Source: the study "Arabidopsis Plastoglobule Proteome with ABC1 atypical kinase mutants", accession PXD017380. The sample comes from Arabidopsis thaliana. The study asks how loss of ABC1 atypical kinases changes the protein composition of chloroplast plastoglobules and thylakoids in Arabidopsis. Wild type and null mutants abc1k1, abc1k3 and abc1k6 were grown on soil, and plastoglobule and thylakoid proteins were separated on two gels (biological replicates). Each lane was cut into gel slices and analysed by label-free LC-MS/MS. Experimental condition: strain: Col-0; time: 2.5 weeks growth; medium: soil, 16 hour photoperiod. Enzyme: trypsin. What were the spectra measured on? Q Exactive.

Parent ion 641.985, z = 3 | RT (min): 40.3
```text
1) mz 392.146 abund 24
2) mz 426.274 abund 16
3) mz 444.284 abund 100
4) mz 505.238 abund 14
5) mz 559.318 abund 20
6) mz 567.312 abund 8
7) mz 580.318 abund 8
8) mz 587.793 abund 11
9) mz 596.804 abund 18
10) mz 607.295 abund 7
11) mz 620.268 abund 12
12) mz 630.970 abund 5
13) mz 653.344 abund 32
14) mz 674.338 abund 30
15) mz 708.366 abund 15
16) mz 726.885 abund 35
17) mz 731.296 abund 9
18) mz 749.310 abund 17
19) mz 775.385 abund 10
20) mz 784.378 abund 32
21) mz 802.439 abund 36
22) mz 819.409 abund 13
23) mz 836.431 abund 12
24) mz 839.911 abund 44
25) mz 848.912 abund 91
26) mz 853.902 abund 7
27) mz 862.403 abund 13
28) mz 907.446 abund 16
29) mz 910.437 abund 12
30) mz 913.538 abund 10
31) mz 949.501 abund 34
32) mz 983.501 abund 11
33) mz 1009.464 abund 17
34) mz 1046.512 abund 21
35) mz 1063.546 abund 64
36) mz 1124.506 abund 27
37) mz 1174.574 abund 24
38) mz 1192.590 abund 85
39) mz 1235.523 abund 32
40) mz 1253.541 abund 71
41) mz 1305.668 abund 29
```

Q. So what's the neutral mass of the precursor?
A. With 1.00728 as the proton mass, (m/z − 1.00728) × 3 = 1922.933 Da.

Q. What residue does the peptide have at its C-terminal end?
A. Lysine (K).

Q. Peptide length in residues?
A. 16 residues in total.

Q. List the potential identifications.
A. NIEDFLENFKDDPTVK
Estimated probability: 99%

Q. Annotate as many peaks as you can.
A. y4+ (444.28), y5+ (559.32), y6+ (674.34), y7+ (802.44), y8+ (949.50), y9+ (1063.55), y10+ (1192.59), y10++ (596.80), y11+ (1305.67), y11++ (653.34), y12++ (726.89), y13++ (784.38), y14++ (848.91), y4-H2O+ (426.27), y9-NH3+ (1046.51), y10-H2O+ (1174.57), y10-H2O++ (587.79), y13-H2O++ (775.39), y14-H2O++ (839.91), int EDF (392.15)

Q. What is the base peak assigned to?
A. The annotation at m/z 444.284 is y4+, which stands for the last 4 residues (PTVK), charge 1+.

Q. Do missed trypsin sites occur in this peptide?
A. Yes, 1; the enzyme did not cut after K10.

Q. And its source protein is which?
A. Protein ACTIVITY OF BC1 COMPLEX KINASE 1, chloroplastic (ABC1K1, Q8RWG1), residues 324 to 339 (not unique: other genes encoding it, 3).

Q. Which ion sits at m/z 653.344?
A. The ion y11++ gives the peak at m/z 653.344; it corresponds to the last 11 residues (LENFKDDPTVK), charge 2+.